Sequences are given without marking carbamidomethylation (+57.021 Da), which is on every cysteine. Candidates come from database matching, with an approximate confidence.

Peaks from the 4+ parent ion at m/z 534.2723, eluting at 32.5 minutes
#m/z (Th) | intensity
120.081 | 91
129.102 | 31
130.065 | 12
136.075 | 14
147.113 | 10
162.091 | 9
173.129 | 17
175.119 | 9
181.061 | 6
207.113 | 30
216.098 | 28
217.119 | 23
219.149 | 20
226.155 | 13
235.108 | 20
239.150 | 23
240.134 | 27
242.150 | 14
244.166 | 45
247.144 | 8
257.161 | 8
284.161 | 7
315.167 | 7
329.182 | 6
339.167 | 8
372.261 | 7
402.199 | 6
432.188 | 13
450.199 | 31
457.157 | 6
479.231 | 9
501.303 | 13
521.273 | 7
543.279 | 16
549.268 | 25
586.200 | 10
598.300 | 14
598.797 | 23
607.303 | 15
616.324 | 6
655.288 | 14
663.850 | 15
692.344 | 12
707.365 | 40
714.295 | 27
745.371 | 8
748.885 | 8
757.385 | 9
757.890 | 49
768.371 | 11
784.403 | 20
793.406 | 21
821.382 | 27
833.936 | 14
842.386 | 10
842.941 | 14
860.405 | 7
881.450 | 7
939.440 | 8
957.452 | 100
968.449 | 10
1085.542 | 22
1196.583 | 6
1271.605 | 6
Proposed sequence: FSSQVATSIQKPDEDEKPK - confident, 99%
Modified residues: none; Elemental formula: C92H148N24O34; Error: +0.5 ppm; Explained intensity: 76%; Bonds covered: 16 of 18; Organism: Pisum sativum
Peak annotations: {"957.452": "y8", "120.081": "imm(F)", "757.890": "y13(2+)", "244.166": "y2", "707.365": "y12(2+)", "450.199": "b4", "129.102": "y1-H2O", "207.113": "a2", "216.098": "int SQ", "714.295": "int PDEDEK", "549.268": "b5", "598.797": "y10-NH3(2+)", "1085.542": "y9", "793.406": "y14(2+)", "235.108": "b2", "784.403": "y14-H2O(2+)", "543.279": "y9(2+)", "607.303": "y10(2+)", "663.850": "y11(2+)", "242.150": "y4-H2O(2+)", "842.941": "y15(2+)", "598.300": "y10-H2O(2+)", "833.936": "y15-H2O(2+)", "432.188": "b4-H2O", "226.155": "y2-H2O", "501.303": "y4", "147.113": "y1", "842.386": "y7-H2O", "586.200": "int PDEDE", "479.231": "y8(2+)", "257.161": "int QK", "745.371": "y6", "939.440": "y8-H2O", "748.885": "y13-H2O(2+)", "372.261": "y3", "315.167": "int SQV", "521.273": "a5", "860.405": "y7", "457.157": "int PDED", "1196.583": "y10-NH3", "402.199": "int SSQV", "616.324": "y5", "329.182": "int SIQ"}

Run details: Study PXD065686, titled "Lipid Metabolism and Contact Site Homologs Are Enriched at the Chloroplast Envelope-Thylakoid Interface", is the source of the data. The sample comes from Lathyrus oleraceus. Experimental condition: material: chloroplast membrane fraction; extract: sucrose gradient membrane fraction, in-gel tryptic digest. The sample was digested using trypsin. Instrument | Orbitrap Eclipse.